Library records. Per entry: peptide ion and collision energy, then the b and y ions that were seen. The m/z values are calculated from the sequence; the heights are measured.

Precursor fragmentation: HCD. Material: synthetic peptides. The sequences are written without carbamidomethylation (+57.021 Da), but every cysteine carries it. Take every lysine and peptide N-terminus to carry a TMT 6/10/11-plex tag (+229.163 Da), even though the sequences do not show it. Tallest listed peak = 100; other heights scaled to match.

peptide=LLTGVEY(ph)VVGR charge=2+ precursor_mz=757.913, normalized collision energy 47
m/z 175.119 rel 84 ion y1
m/z 232.140 rel 62 ion y2
m/z 331.209 rel 23 ion y3
m/z 343.254 rel 100 ion b1
m/z 430.277 rel 11 ion y4
m/z 456.338 rel 44 ion b2
m/z 557.386 rel 23 ion b3
m/z 614.407 rel 58 ion b4
m/z 673.307 rel 12 ion y5
m/z 713.476 rel 38 ion b5
m/z 802.349 rel 3 ion y6
m/z 842.518 rel 57 ion b6
m/z 958.439 rel 9 ion y8
m/z 1059.487 rel 6 ion y9
m/z 1085.548 rel 8 ion b7
m/z 1172.571 rel 3 ion y10

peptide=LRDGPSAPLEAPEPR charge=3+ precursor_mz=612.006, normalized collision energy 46
m/z 175.119 rel 59 ion y1
m/z 249.637 rel 2 ion y4 2+
m/z 250.181 rel 7 ion b2 2+
m/z 272.172 rel 100 ion y2
m/z 307.695 rel 16 ion b3 2+
m/z 336.206 rel 9 ion b4 2+
m/z 343.254 rel 12 ion b1
m/z 384.732 rel 6 ion b5 2+
m/z 401.214 rel 3 ion y3
m/z 463.766 rel 19 ion b7 2+
m/z 498.267 rel 19 ion y4
m/z 499.355 rel 5 ion b2
m/z 512.293 rel 28 ion b8 2+
m/z 568.835 rel 14 ion b9 2+
m/z 569.304 rel 27 ion y5
m/z 614.382 rel 8 ion b3
m/z 633.356 rel 16 ion b10 2+
m/z 671.404 rel 3 ion b4
m/z 698.347 rel 19 ion y6
m/z 811.431 rel 14 ion y7
m/z 855.489 rel 10 ion b6
m/z 908.484 rel 15 ion y8
m/z 926.526 rel 10 ion b7
m/z 979.521 rel 4 ion y9
m/z 1066.553 rel 3 ion y10
m/z 1220.627 rel 3 ion y12
m/z 1265.705 rel 4 ion b10

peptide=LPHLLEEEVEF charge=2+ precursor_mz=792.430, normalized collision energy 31
m/z 166.086 rel 3 ion y1
m/z 295.129 rel 1 ion y2
m/z 343.254 rel 9 ion b1
m/z 402.271 rel 10 ion b5 2+
m/z 440.307 rel 1 ion b2
m/z 466.792 rel 27 ion b6 2+
m/z 531.313 rel 41 ion b7 2+
m/z 577.366 rel 18 ion b3
m/z 595.835 rel 100 ion b8 2+
m/z 645.369 rel 17 ion b9 2+
m/z 690.450 rel 16 ion b4
m/z 709.890 rel 10 ion b10 2+
m/z 803.534 rel 15 ion b5
m/z 932.577 rel 8 ion b6
m/z 1061.619 rel 5 ion b7
m/z 1190.662 rel 10 ion b8
m/z 1289.730 rel 4 ion b9

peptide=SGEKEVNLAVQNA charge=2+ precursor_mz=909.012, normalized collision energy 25
m/z 204.098 rel 3 ion y2
m/z 317.202 rel 2 ion b1
m/z 332.156 rel 14 ion y3
m/z 431.225 rel 6 ion y4
m/z 502.262 rel 3 ion y5
m/z 503.266 rel 4 ion b3
m/z 544.821 rel 4 ion b6 2+
m/z 601.843 rel 11 ion b7 2+
m/z 658.385 rel 29 ion b8 2+
m/z 693.903 rel 70 ion b9 2+
m/z 743.438 rel 100 ion b10 2+
m/z 807.467 rel 97 ion b11 2+
m/z 864.488 rel 66 ion b12 2+
m/z 989.567 rel 5 ion b5
m/z 1088.635 rel 4 ion b6
m/z 1202.678 rel 5 ion b7
m/z 1315.762 rel 8 ion b8
m/z 1386.799 rel 13 ion b9
m/z 1485.868 rel 21 ion b10

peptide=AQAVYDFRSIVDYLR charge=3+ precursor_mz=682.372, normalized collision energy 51
m/z 175.119 rel 100 ion y1
m/z 226.137 rel 2 ion y3 2+
m/z 288.203 rel 8 ion y2
m/z 301.207 rel 46 ion b1
m/z 429.266 rel 60 ion b2
m/z 451.266 rel 42 ion y3
m/z 500.303 rel 47 ion b3
m/z 566.293 rel 4 ion y4
m/z 584.827 rel 2 ion y9 2+
m/z 590.819 rel 2 ion b8 2+
m/z 599.371 rel 16 ion b4
m/z 634.335 rel 1 ion b9 2+
m/z 665.362 rel 5 ion y5
m/z 762.435 rel 3 ion b5
m/z 778.446 rel 2 ion y6
m/z 865.478 rel 6 ion y7
m/z 877.462 rel 8 ion b6

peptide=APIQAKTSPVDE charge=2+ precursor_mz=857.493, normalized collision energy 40
m/z 148.060 rel 2 ion y1
m/z 263.087 rel 5 ion y2
m/z 301.207 rel 100 ion b1
m/z 398.260 rel 10 ion b2
m/z 459.209 rel 11 ion y4
m/z 511.344 rel 14 ion b3
m/z 534.352 rel 18 ion b6 2+
m/z 546.241 rel 2 ion y5
m/z 584.876 rel 14 ion b7 2+
m/z 628.392 rel 26 ion b8 2+
m/z 639.403 rel 22 ion b4
m/z 676.919 rel 2 ion b9 2+
m/z 710.440 rel 12 ion b5
m/z 726.453 rel 6 ion b10 2+
m/z 783.966 rel 16 ion b11 2+
m/z 1004.546 rel 7 ion y7
m/z 1067.698 rel 2 ion b6
m/z 1075.583 rel 7 ion y8
m/z 1203.642 rel 4 ion y9
m/z 1413.779 rel 7 ion y11

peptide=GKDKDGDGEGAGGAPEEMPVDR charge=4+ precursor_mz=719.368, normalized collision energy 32
m/z 175.119 rel 15 ion y1
m/z 243.637 rel 4 ion y4 2+
m/z 290.146 rel 2 ion y2
m/z 380.242 rel 5 ion b3 2+
m/z 411.259 rel 12 ion b5 3+
m/z 468.608 rel 29 ion b7 3+
m/z 486.267 rel 28 ion y4
m/z 486.726 rel 71 ion y8 2+
m/z 522.245 rel 4 ion y9 2+
m/z 530.629 rel 11 ion b9 3+
m/z 549.637 rel 11 ion b10 3+
m/z 573.316 rel 19 ion b11 3+
m/z 592.323 rel 13 ion b12 3+
m/z 611.330 rel 66 ion b13 3+
m/z 616.384 rel 10 ion b5 2+
m/z 617.308 rel 19 ion y5
m/z 635.009 rel 100 ion b14 3+
m/z 667.360 rel 3 ion b15 3+
m/z 702.409 rel 19 ion b7 2+
m/z 710.374 rel 17 ion b16 3+
m/z 746.350 rel 24 ion y6
m/z 753.388 rel 17 ion b17 3+
m/z 759.477 rel 2 ion b3
m/z 795.441 rel 6 ion b9 2+
m/z 797.068 rel 2 ion b18 3+
m/z 823.951 rel 6 ion b10 2+
m/z 859.470 rel 9 ion b11 2+
m/z 875.393 rel 17 ion y7
m/z 887.981 rel 7 ion b12 2+
m/z 916.491 rel 38 ion b13 2+
m/z 952.010 rel 73 ion b14 2+
m/z 972.445 rel 65 ion y8
m/z 1043.483 rel 2 ion y9
m/z 1058.494 rel 3 ion y19 2+
m/z 1065.057 rel 3 ion b16 2+
m/z 1100.504 rel 3 ion y10
m/z 1129.579 rel 6 ion b17 2+
m/z 1157.526 rel 6 ion y11
m/z 1471.648 rel 3 ion y15

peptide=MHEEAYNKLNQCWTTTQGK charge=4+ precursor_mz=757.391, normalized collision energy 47
m/z 217.152 rel 3 ion y2 2+
m/z 249.638 rel 19 ion b2 2+
m/z 314.160 rel 41 ion b3 2+
m/z 361.211 rel 56 ion b1
m/z 376.276 rel 35 ion y1
m/z 378.681 rel 61 ion b4 2+
m/z 414.200 rel 39 ion b5 2+
m/z 433.297 rel 100 ion y2
m/z 487.924 rel 8 ion b8 3+
m/z 495.731 rel 2 ion b6 2+
m/z 498.270 rel 51 ion b2
m/z 552.753 rel 3 ion b7 2+
m/z 561.356 rel 30 ion y3
m/z 627.312 rel 24 ion b3
m/z 662.403 rel 19 ion y4
m/z 731.382 rel 12 ion b8 2+
m/z 756.355 rel 23 ion b4
m/z 763.451 rel 12 ion y5
m/z 787.924 rel 4 ion b9 2+
m/z 827.392 rel 14 ion b5
m/z 844.945 rel 9 ion b10 2+
m/z 864.499 rel 5 ion y6
m/z 908.974 rel 2 ion b11 2+
m/z 990.455 rel 3 ion b6
m/z 1104.498 rel 4 ion b7

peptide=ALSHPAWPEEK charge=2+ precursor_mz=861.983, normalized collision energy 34
m/z 301.207 rel 25 ion b1
m/z 376.276 rel 23 ion y1
m/z 403.740 rel 2 ion b6 2+
m/z 414.291 rel 33 ion b2
m/z 496.779 rel 1 ion b7 2+
m/z 501.323 rel 56 ion b3
m/z 505.318 rel 17 ion y2
m/z 543.295 rel 3 ion y7 2+
m/z 611.825 rel 3 ion y8 2+
m/z 634.361 rel 4 ion y3
m/z 638.382 rel 74 ion b4
m/z 655.341 rel 1 ion y9 2+
m/z 711.883 rel 3 ion y10 2+
m/z 731.414 rel 100 ion y4
m/z 735.435 rel 4 ion b5
m/z 806.472 rel 18 ion b6
m/z 917.493 rel 25 ion y5
m/z 988.530 rel 10 ion y6
m/z 992.552 rel 21 ion b7
m/z 1085.583 rel 76 ion y7
m/z 1218.647 rel 3 ion b9
m/z 1222.642 rel 4 ion y8
m/z 1309.674 rel 6 ion y9
m/z 1347.689 rel 3 ion b10
m/z 1422.758 rel 2 ion y10